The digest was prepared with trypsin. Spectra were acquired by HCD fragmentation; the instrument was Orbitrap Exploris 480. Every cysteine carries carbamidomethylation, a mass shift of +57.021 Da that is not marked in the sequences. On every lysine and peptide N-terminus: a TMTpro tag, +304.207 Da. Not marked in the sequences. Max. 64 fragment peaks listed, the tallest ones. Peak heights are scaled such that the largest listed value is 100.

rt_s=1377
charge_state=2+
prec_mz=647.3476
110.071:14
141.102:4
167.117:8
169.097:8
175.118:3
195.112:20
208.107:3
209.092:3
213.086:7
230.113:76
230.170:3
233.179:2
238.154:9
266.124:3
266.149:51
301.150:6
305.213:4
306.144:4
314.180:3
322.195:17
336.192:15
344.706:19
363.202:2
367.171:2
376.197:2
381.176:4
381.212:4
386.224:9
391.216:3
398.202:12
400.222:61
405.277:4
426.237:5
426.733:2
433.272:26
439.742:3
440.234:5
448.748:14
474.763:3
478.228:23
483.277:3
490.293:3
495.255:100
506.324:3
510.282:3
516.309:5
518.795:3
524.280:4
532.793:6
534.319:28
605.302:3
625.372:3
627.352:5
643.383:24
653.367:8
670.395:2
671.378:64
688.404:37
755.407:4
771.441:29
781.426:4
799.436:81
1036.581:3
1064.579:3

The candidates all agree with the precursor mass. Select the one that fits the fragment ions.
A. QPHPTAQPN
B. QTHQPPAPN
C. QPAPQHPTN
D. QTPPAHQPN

B
How many b and y ions match? 4 for A, 12 for B, 1 for C and 5 for D.

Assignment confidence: 99%
Marked peaks:
* 495.255 = y(5)+
* 799.436 = b(4)+
* 230.113 = y(2)+
* 671.378 = b(3)+
* 400.222 = b(4)++
* 266.149 = int. PPA
* 771.441 = a(4)+
* 534.319 = b(2)+
* 433.272 = b(1)+
* 643.383 = a(3)+
* 478.228 = y(5)-NH3+
* 195.112 = int. PP
* 448.748 = b(5)++
* 110.071 = imm(H)
* 398.202 = y(4)+
* 169.097 = int. PA
* 653.367 = b(3)-H2O+
* 167.117 = int. PP-CO
* 213.086 = y(2)-NH3+
* 301.150 = y(3)+
* 532.793 = b(7)++
* 516.309 = b(2)-H2O+
* 440.234 = b(5)-NH3++
* 524.280 = b(7)-NH3++
* 141.102 = int. PA-CO
* 381.176 = y(4)-NH3+
* 781.426 = b(4)-H2O+
* 305.213 = cleaved tag
* 405.277 = a(1)+
* 391.216 = b(4)-H2O++
* 1064.579 = b(7)+
* 506.324 = a(2)+
* 439.742 = b(5)-H2O++
* 266.124 = int. HQ
* 1036.581 = a(7)+
* 367.171 = int. THQ
* 363.202 = int. PPAP